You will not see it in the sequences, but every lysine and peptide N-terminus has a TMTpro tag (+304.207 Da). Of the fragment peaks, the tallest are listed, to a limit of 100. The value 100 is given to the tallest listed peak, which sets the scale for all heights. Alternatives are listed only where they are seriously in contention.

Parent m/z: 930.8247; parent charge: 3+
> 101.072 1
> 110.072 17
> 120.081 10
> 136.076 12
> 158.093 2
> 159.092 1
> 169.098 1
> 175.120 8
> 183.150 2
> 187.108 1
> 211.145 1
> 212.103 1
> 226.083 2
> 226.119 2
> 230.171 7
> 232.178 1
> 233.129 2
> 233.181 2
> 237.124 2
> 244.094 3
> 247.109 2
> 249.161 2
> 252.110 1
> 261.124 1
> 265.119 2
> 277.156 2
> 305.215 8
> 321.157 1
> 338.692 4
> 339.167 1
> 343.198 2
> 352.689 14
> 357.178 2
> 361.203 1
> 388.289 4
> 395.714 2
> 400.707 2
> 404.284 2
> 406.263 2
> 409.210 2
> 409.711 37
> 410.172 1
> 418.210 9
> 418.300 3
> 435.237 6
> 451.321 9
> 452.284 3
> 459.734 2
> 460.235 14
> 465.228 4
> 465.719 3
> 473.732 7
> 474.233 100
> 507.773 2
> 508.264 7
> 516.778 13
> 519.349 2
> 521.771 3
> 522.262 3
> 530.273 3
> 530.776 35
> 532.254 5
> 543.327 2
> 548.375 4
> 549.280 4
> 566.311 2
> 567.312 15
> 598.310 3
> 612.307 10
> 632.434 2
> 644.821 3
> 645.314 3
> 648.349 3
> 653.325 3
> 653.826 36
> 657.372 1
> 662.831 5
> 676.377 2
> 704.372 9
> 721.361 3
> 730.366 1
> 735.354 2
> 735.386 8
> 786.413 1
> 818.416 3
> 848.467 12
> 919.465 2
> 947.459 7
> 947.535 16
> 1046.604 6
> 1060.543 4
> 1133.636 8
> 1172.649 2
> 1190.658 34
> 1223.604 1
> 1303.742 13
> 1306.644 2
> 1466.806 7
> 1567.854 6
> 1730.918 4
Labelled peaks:
immonium H: 110.072
immonium F: 120.081
immonium Y: 136.076
y1-NH3: 158.093
internal-SV-H2O: 169.098
y1: 175.120
internal-SV: 187.108
internal-NP: 212.103
internal-NE-H2O: 226.083
internal-PY-CO: 233.129
internal-YT-CO: 237.124
internal-NE: 244.094
internal-YT-H2O: 247.109
internal-IY-CO: 249.161
internal-HN: 252.110
internal-PY: 261.124
internal-YT: 265.119
internal-IY: 277.156
tag ion: 305.215
y2-NH3: 321.157
internal-NEI-H2O: 339.167
internal-GSVV: 343.198
b3²⁺: 352.689
internal-NEI: 357.178
b4-H2O²⁺: 400.707
b4²⁺: 409.711
y3-NH3: 418.210
y3: 435.237
b1: 452.284
b5-H2O²⁺: 465.228
b5-NH3²⁺: 465.719
b5²⁺: 474.233
b6-H2O²⁺: 521.771
b6-NH3²⁺: 522.262
b6²⁺: 530.776
y4-NH3: 532.254
y4: 549.280
b2: 567.312
b7²⁺: 612.307
y5: 648.349
b8-H2O²⁺: 653.826
b8²⁺: 662.831
a3: 676.377
b3: 704.372
b9-H2O²⁺: 735.354
y6: 735.386
b4: 818.416
y7: 848.467
a5: 919.465
b5: 947.459
y8: 947.535
y9: 1046.604
b6: 1060.543
y10: 1133.636
y11-H2O: 1172.649
y11: 1190.658
b7: 1223.604
y12: 1303.742
b8-H2O: 1306.644
y13: 1466.806
y14: 1567.854
y15: 1730.918
Candidate sequences:
* FDHNEIYTYIGSVVISVNPYR | 99%
Formula: C123[13C]7H193N29[15N]2O37
Calculated monoisotopic mass: 2789.4349 Da
Mass error: +6.2 ppm
Intensity explained: 81%
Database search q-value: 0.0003
Protein match: Unconventional myosin-Ib (Myo1b, P46735)
Residues: 39-59
Organism: Mus musculus
Neutral mass: 2789.452 Da

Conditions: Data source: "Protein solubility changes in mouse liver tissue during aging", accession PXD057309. The sample under study is from Mus musculus. Sample details: run type: fraction series; material: liver; fraction: 22. The digest was prepared with trypsin. Data were collected with HCD fragmentation on Orbitrap Exploris 480.